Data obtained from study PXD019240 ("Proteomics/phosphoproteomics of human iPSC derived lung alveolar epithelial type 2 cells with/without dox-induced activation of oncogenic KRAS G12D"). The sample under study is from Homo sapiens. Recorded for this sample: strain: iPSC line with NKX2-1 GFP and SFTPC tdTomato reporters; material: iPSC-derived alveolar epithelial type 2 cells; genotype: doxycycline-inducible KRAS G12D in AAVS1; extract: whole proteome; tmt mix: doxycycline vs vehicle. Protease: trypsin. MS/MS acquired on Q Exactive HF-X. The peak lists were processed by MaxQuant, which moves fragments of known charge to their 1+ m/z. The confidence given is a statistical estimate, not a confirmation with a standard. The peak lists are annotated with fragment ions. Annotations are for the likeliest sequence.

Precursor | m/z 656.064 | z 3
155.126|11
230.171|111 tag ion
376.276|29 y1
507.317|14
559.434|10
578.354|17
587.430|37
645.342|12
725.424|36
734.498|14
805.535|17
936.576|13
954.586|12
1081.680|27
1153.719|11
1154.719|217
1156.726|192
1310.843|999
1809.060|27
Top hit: (+229.16)-TLISQSK(+229.16)DTASK(+229.16) (0.60)
Measured neutral mass: 1965.170 Da